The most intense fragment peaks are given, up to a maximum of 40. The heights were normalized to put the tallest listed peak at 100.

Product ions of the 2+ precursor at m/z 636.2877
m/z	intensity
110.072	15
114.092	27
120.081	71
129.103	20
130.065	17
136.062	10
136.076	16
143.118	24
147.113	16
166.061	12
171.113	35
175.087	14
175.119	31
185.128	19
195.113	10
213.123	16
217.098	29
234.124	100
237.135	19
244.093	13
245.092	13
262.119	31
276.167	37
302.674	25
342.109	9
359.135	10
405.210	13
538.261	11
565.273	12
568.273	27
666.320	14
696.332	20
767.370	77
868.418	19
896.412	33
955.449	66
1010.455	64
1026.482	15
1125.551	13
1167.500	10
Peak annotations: 175.119 y_1 +R | 276.167 y_2 +T | 405.210 y_3 +E | 568.273 y_4 +Y | 696.332 y_5 +Q | 767.370 y_6 +A | 896.412 y_7 +E | 1010.455 y_8 +N | 262.119 b_2 +NF | 245.092 b_2-17 | 359.135 b_3-17 | 234.124 a_2 | 244.093 int NE | 120.081 imm. F | 136.076 imm. Y
Top candidate: NFNEAQYETR - 0.99
Modifications: none
Formula: C54H78N16O20
Calculated monoisotopic mass: 1270.5578 Da
Mass error: +2.4 ppm
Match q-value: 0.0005
Order not fixed by the main ion series: N1-F2

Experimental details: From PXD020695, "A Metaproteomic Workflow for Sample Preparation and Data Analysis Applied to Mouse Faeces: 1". Proteins were digested with trypsin. Peptides were fragmented with HCD and the spectra were recorded on Q Exactive HF.